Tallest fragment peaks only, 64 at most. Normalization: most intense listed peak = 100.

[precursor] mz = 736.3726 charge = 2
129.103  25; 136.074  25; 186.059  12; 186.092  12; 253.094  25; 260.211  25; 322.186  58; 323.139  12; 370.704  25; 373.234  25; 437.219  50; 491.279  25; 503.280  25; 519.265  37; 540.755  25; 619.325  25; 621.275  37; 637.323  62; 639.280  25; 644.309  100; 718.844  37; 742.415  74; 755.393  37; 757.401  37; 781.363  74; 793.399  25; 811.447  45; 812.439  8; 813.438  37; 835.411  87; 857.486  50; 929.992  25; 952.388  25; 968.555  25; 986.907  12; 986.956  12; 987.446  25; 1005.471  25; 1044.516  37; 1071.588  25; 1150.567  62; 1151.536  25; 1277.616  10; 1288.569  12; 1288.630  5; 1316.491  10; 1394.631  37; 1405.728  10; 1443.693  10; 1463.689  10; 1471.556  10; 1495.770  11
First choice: ALHDSLTLSETER
Conf.: 90%
Chemical formula: C61H102N18O24; Share of listed intensity explained: 30%; Bonds covered: 5 of 12; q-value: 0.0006; Measured neutral mass: 1470.731 Da; Order not fixed by the main ion series: A1-L2, S5-L6, T7-L8, S9-R13
Fragment matches:
129.103  25 [none]; 136.074  25 [none]; 186.059  12 [none]; 186.092  12 [none]; 253.094  25 [none]; 260.211  25 [none]; 322.186  58 [b3]; 323.139  12 [none]; 370.704  25 [none]; 373.234  25 [none]; 437.219  50 [b4]; 491.279  25 [none]; 503.280  25 [none]; 519.265  37 [none]; 540.755  25 [none]; 619.325  25 [b6-H2O]; 621.275  37 [y5]; 637.323  62 [b6]; 639.280  25 [none]; 644.309  100 [y11²⁺]; 718.844  37 [none]; 742.415  74 [none]; 755.393  37 [none]; 757.401  37 [none]; 781.363  74 [none]; 793.399  25 [none]; 811.447  45 [none]; 812.439  8 [none]; 813.438  37 [none]; 835.411  87 [y7]; 857.486  50 [none]; 929.992  25 [none]; 952.388  25 [none]; 968.555  25 [none]; 986.907  12 [none]; 986.956  12 [none]; 987.446  25 [none]; 1005.471  25 [none]; 1044.516  37 [none]; 1071.588  25 [none]; 1150.567  62 [y10]; 1151.536  25 [none]; 1277.616  10 [none]; 1288.569  12 [none]; 1288.630  5 [none]; 1316.491  10 [none]; 1394.631  37 [none]; 1405.728  10 [none]; 1443.693  10 [none]; 1463.689  10 [none]; 1471.556  10 [none]; 1495.770  11 [none]

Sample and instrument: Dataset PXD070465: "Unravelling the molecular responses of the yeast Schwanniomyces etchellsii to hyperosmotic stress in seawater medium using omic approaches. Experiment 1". The sample: organism: Schwanniomyces etchellsii; strain: CECT 11406; material: yeast cells. Proteolytic enzyme: trypsin. Data acquired on TripleTOF 6600+.